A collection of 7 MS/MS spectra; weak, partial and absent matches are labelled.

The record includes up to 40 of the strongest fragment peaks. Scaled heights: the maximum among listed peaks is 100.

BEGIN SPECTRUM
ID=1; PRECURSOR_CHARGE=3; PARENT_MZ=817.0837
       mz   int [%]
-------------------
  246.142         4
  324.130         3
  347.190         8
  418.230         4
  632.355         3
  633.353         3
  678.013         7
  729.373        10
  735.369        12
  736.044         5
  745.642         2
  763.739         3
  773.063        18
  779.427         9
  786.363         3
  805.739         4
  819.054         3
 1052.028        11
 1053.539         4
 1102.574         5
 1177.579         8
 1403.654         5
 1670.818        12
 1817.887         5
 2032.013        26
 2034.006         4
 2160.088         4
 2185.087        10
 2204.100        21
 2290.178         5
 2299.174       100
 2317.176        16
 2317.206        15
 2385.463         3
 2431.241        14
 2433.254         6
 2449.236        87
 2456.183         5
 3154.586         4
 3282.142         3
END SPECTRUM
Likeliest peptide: EGHPVTSEPSRPEPAVFK[hydroxyisobutyryl]ATLN
Reliability: 0.40
Identified fragments: 246.14 -> y2; 324.13 -> b3; 347.19 -> y3; 418.23 -> y4; 632.36 -> y5; 779.43 -> y6; 786.36 -> b15(2+); 1052.03 -> b19(2+); 1177.58 -> b11; 1403.65 -> b13; 1670.82 -> b16; 1817.89 -> b17; 2032.01 -> b18; 2204.10 -> b20; 2299.17 -> b21-18; 2317.18 -> b21; 2449.24 -> precursor

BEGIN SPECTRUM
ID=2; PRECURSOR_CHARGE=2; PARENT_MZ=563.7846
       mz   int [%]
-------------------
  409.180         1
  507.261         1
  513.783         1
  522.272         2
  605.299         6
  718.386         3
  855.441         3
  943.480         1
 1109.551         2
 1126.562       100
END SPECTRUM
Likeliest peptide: no peptide assigned

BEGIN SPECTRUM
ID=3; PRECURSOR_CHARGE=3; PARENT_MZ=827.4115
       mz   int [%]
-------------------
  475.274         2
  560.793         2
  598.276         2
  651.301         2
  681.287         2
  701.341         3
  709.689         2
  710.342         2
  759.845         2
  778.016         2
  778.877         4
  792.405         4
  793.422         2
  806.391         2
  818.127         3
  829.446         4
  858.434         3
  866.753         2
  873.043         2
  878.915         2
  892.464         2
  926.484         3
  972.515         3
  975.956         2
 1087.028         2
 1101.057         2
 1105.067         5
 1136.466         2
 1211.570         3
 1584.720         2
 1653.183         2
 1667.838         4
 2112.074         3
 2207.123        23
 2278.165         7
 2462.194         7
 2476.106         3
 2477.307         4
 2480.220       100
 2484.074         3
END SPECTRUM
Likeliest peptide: SDAPDTLLLEK[hydroxyisobutyryl]HADYIASYGSK
Reliability: 0.30
Could also be: SDAPDTLLLEKHADYIASYGSK[hydroxyisobutyryl] (0.10)
Identified fragments under the best match: 926.48 -> b9; 1087.03 -> b19-17(2+); 1211.57 -> y11; 1667.84 -> y14; 2207.12 -> y19; 2278.17 -> y20; 2480.22 -> precursor

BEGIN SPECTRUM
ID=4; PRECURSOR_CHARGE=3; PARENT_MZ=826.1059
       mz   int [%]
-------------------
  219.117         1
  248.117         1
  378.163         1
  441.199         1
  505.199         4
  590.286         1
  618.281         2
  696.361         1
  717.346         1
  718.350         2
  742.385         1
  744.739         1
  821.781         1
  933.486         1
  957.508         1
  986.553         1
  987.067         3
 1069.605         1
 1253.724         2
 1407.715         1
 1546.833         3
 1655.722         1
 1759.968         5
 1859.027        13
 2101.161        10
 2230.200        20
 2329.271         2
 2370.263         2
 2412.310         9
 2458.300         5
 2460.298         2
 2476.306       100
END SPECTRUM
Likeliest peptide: M[Oxidation]VEEIVK[hydroxyisobutyryl]YEALLLTHETSIR
Reliability: 0.35
Identified fragments: 219.12 -> a2; 441.20 -> b4-64; 505.20 -> b4; 590.29 -> a5; 618.28 -> b5; 717.35 -> b6; 742.39 -> y6; 986.55 -> y16(2+); 1069.61 -> y9; 1253.72 -> y11; 1407.72 -> b11; 1759.97 -> y14; 1859.03 -> y15; 2101.16 -> y17; 2230.20 -> y18; 2329.27 -> y19; 2476.31 -> precursor

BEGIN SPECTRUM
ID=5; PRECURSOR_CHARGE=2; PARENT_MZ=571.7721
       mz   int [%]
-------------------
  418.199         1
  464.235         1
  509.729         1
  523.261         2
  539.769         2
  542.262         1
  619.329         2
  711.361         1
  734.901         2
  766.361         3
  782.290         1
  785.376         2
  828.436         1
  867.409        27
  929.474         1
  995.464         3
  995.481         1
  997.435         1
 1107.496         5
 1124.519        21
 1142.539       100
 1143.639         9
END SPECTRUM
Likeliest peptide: FQTM[Oxidation]EEK[hydroxyisobutyryl]K
Reliability: 0.75
Could also be: FQTM[Oxidation]EEKK[hydroxyisobutyryl] (0.15)
Identified fragments under the best match: 539.77 -> precursor-64(2+); 619.33 -> y4; 766.36 -> y5; 782.29 -> b6; 867.41 -> y6; 995.46 -> y7; 1142.54 -> precursor

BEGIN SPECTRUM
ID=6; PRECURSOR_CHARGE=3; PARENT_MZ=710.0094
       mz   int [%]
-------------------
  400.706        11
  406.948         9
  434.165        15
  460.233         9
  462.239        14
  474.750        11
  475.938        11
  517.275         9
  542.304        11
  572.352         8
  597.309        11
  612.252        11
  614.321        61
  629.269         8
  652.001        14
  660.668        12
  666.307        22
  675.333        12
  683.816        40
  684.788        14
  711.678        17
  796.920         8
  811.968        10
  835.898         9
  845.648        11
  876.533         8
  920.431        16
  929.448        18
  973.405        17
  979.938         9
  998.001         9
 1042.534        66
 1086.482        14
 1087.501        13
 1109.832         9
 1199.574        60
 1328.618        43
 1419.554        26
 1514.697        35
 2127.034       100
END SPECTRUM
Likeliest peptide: HLYSGDNDAILEWPVENR
Reliability: 0.90
PTMs: none; Monoisotopic mass: 2127.0021 Da; Explained intensity: 43%; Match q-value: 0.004; Termini: one end was not made by the enzyme; Residues whose order the peaks leave open: H1-A9, V15-E16, N17-R18
Identified fragments: 400.71 -> y6(2+); 517.28 -> y4; 614.32 -> y5; 920.43 -> b16(2+); 929.45 -> y7; 973.41 -> b9; 1042.53 -> y8; 1086.48 -> b10; 1199.57 -> b11; 1328.62 -> b12; 1514.70 -> b13

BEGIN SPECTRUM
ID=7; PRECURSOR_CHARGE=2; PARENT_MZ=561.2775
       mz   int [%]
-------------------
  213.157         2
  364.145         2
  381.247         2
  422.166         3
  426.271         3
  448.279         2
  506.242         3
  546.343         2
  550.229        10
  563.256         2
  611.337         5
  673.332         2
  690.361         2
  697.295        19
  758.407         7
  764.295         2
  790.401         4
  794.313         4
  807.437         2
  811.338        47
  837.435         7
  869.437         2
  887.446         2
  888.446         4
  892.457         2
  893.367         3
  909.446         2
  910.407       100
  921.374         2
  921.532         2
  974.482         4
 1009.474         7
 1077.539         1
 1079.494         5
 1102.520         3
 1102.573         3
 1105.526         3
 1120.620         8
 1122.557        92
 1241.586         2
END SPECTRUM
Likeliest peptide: FSEFYSK[hydroxyisobutyryl]K
Reliability: 0.35
Could also be: FSEFYSKK[hydroxyisobutyryl] (0.05)
Identified fragments under the best match: 364.15 -> b3; 448.28 -> y3; 611.34 -> y4; 758.41 -> y5; 869.44 -> y6-18; 887.45 -> y6; 974.48 -> y7

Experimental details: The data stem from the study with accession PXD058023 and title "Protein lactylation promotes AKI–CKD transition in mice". The origin of the sample is Mus musculus. Digestion of the proteins employed trypsin. Source instrument: timsTOF Pro. Multiply charged fragments may be listed at their singly charged m/z, since the data were charge-deconvoluted.